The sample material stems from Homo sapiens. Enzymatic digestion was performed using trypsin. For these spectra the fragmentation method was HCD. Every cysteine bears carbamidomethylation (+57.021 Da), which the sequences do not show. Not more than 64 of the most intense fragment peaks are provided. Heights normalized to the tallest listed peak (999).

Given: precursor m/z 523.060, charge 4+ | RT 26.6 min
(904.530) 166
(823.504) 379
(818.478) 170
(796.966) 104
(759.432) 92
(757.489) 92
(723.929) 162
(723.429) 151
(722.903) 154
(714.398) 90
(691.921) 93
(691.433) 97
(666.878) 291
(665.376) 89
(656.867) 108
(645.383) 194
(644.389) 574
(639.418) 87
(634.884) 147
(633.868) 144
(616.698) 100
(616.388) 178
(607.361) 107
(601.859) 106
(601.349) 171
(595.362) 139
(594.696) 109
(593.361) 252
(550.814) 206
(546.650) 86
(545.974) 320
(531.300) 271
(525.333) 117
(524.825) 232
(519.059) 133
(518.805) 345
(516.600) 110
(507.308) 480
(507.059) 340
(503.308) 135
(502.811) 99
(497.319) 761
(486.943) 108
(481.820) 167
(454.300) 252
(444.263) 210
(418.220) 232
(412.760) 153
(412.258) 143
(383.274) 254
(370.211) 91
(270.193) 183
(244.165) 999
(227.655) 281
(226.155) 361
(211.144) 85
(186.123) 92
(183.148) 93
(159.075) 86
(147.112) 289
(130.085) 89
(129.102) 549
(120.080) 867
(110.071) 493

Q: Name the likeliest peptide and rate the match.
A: RILNFLM[+15.9949]HPKPSGKPLPK [near certain, 99%]

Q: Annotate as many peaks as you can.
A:
| m/z | ion |
|---|---|
| 244.165 | y2 |
| 120.080 | Imm-F |
| 497.319 | b4 |
| 644.389 | b5 |
| 129.102 | y1-H2O |
| 110.071 | Imm-H |
| 507.308 | precursor-CH4SO++++ iso1 |
| 823.504 | y8 |
| 226.155 | y2-H2O |
| 518.805 | precursor-NH3++++ |
| 507.059 | precursor-CH4SO++++ |
| 545.974 | b14+++ |
| 666.878 | y12++ |
| 147.112 | y1 |
| 227.655 | y4++ |
| 383.274 | b3 |
| 454.300 | y4 |
| 593.361 | y11++ |
| 524.825 | y10++ |
| 270.193 | b2 |
| 616.388 | a5 |
| 723.929 | y13++ iso1 |
| 723.429 | y13++ |
| 633.868 | b10++ |
| 412.258 | y8++ |
| 519.059 | precursor-NH3++++ iso1 |
| 796.966 | y14++ |
| 183.148 | internal PL-CO |
| 186.123 | internal GK |
| 370.211 | internal KPSG |
| 130.085 | y1-NH3 |
| 639.418 | y6 |
| 211.144 | internal PL |

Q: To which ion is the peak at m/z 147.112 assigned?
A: You are looking at y1 at m/z 147.112, which corresponds to the last residue (K), charge 1+.

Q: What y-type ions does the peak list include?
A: y1, y2, y4, y6, y8, y10, y11, y12, y13 and y14.

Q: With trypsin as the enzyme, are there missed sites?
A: 1 found, after R1.

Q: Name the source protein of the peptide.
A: Protein DEK (DEK, P35659), residues 178 to 195.